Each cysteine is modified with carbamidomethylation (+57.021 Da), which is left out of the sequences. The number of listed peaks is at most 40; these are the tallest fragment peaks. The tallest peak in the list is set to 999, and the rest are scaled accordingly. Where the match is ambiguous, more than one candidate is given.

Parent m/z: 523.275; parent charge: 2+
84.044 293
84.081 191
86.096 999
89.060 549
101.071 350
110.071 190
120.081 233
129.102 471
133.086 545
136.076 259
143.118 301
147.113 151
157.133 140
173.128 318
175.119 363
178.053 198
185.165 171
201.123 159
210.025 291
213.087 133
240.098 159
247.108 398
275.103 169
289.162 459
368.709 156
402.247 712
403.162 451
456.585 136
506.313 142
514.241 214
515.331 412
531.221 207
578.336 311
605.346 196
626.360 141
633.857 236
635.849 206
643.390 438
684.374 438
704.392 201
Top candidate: [Gln->pyro-Glu]-QYQQIINR (confidence 99%)
Monoisotopic mass: 1044.5352 Da | Explained intensity: 47% | Backbone bonds with an ion: 6 of 7 | Precursor neutral mass: 1044.535 Da
Peaks accounted for: 84.044 = a1; 86.096 = imm L/I; 101.071 = imm Q; 136.076 = imm Y; 175.119 = y1; 247.108 = a2; 275.103 = b2; 289.162 = y2; 402.247 = y3; 403.162 = b3; 515.331 = y4; 531.221 = b4; 626.360 = y5-17; 643.390 = y5

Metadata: The sample was taken from Mus musculus. Sample details: material: keratinocytes; genotype: Cre-inducible TurboID-MAP3K1 transgenic. The proteins underwent trypsin digestion. Mass spectrometer Orbitrap Eclipse, fragmentation HCD.